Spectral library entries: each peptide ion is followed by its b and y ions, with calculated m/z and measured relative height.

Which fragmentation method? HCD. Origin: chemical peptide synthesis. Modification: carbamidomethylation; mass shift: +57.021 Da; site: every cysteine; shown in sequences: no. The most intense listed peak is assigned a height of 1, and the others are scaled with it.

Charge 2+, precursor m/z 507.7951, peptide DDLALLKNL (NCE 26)
```text
899.556: 0.01 "y8"
883.488: 0.19 "b8"
784.529: 0.16 "y7"
769.445: 0.04 "b7"
671.445: 0.92 "y6"
641.350: 0.18 "b6"
600.408: 0.87 "y5"
528.266: 0.36 "b5"
487.324: 0.75 "y4"
450.282: 0.01 "y8++"
442.248: 0.02 "b8++"
415.182: 0.79 "b4"
392.768: 0.13 "y7++"
374.240: 0.61 "y3"
344.145: 1.00 "b3"
336.226: 0.01 "y6++"
300.708: 0.02 "y5++"
246.145: 0.26 "y2"
231.061: 0.48 "b2"
132.102: 0.16 "y1"
```

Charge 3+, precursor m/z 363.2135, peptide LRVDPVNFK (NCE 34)
```text
604.345: 0.09 "y5"
581.341: 0.36 "b5"
507.293: 0.11 "y4"
484.288: 1.00 "b4"
408.224: 0.31 "y3"
369.261: 0.08 "b3"
302.676: 0.05 "y5++"
294.181: 0.27 "y2"
291.174: 0.04 "b5++"
270.192: 0.24 "b2"
242.648: 0.12 "b4++"
147.113: 0.31 "y1"
```

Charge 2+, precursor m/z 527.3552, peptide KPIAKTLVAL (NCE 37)
```text
925.608: 0.09 "y9"
922.608: 0.05 "b9"
851.571: 0.19 "b8"
828.555: 0.06 "y8"
752.503: 0.30 "b7"
715.471: 0.17 "y7"
644.434: 0.08 "y6"
639.419: 0.16 "b6"
538.371: 0.29 "b5"
463.308: 0.10 "y9++"
461.808: 0.02 "b9++"
426.289: 0.08 "b8++"
410.276: 0.88 "b4"
376.755: 0.13 "b7++"
339.239: 0.51 "b3"
320.213: 0.03 "b6++"
302.207: 0.06 "y3"
226.155: 0.34 "b2"
203.139: 1.00 "y2"
132.102: 0.85 "y1"
```

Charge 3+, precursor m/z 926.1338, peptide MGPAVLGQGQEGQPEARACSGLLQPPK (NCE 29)
```text
1523.800: 0.02 "y14"
1246.140: 0.04 "y24++"
1218.592: 0.02 "b24++"
1210.621: 0.12 "y23++"
1161.087: 0.46 "y22++"
1104.545: 0.58 "y21++"
1076.034: 0.09 "y20++"
1068.514: 0.02 "b11"
1012.005: 0.22 "y19++"
983.494: 0.07 "y18++"
919.465: 0.06 "y17++"
889.436: 0.01 "b18++"
854.944: 0.10 "y16++"
826.433: 0.01 "y15++"
762.404: 0.13 "y14++"
754.392: 0.03 "b8"
649.356: 0.03 "y12++"
626.333: 0.02 "b7"
582.361: 0.01 "y5"
569.312: 0.15 "b6"
469.277: 0.04 "y4"
456.228: 0.27 "b5"
357.159: 0.24 "b4"
341.218: 1.00 "y3"
286.122: 0.12 "b3"
244.166: 0.11 "y2"
189.069: 0.02 "b2"
171.113: 0.01 "y3++"
147.113: 0.02 "y1"
```

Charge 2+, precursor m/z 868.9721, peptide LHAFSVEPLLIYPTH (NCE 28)
```text
1581.868: 0.02 "b14"
1486.794: 0.31 "y13"
1415.757: 0.19 "y12"
1383.767: 0.17 "b12"
1268.688: 0.16 "y11"
1220.704: 0.17 "b11"
1181.656: 0.09 "y10"
1107.620: 0.13 "b10"
1082.588: 0.13 "y9"
994.536: 0.07 "b9"
953.545: 0.29 "y8"
881.452: 0.01 "b8"
856.493: 0.01 "y7"
812.430: 0.19 "y14++"
784.399: 0.31 "b7"
743.409: 0.05 "y6"
655.356: 0.14 "b6"
630.325: 0.10 "y5"
610.856: 0.02 "b11++"
556.288: 0.10 "b5"
554.313: 0.04 "b10++"
517.241: 0.48 "y4"
497.771: 0.02 "b9++"
469.256: 0.19 "b4"
354.177: 0.85 "y3"
322.187: 0.70 "b3"
257.124: 0.07 "y2"
251.150: 1.00 "b2"
156.077: 0.34 "y1"
```

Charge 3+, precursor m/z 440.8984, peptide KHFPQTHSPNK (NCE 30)
```text
908.458: 0.72 "y8"
683.347: 0.16 "y6"
596.797: 0.52 "y10++"
528.267: 0.65 "y9++"
454.733: 1.00 "y8++"
445.241: 0.53 "y4"
358.208: 0.21 "y3"
266.161: 0.22 "b2"
147.113: 0.25 "y1"
```

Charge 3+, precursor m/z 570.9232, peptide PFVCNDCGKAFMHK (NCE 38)
```text
1367.565: 0.07 "y11"
1207.535: 0.11 "y10"
1093.492: 0.09 "y9"
978.465: 0.13 "y8"
818.434: 0.17 "y7"
807.355: 0.05 "y13++"
761.413: 0.06 "y6"
733.820: 0.08 "y12++"
733.297: 0.06 "b6"
684.286: 0.20 "y11++"
633.318: 0.29 "y5"
604.271: 0.12 "y10++"
562.281: 0.26 "y4"
547.250: 0.05 "y9++"
504.228: 0.05 "b4"
415.212: 0.25 "y3"
344.197: 0.15 "b3"
284.172: 0.47 "y2"
245.128: 1.00 "b2"
147.113: 0.66 "y1"
```

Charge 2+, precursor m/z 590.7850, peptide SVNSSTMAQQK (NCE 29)
```text
994.462: 1.00 "y9"
880.419: 0.44 "y8"
793.387: 0.49 "y7"
706.355: 0.58 "y6"
605.308: 0.31 "y5"
497.735: 0.09 "y9++"
474.267: 0.30 "y4"
301.151: 0.10 "b3"
275.171: 0.15 "y2"
187.108: 0.58 "b2"
147.113: 0.11 "y1"
```

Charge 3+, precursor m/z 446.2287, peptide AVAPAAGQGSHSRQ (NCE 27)
```text
998.476: 0.04 "y10"
927.439: 0.06 "y9"
856.402: 0.09 "y8"
799.381: 0.02 "y7"
671.322: 0.10 "y6"
614.300: 0.02 "y5"
583.787: 0.59 "y12++"
548.268: 1.00 "y11++"
538.298: 0.02 "b7"
527.268: 0.04 "y4"
499.742: 0.37 "y10++"
464.223: 0.25 "y9++"
428.705: 0.10 "y8++"
400.194: 0.01 "y7++"
390.210: 0.07 "y3"
339.203: 0.01 "b4"
336.165: 0.01 "y6++"
303.178: 0.01 "y2"
264.138: 0.01 "y4++"
242.150: 0.13 "b3"
171.113: 0.46 "b2"
147.076: 0.02 "y1"
```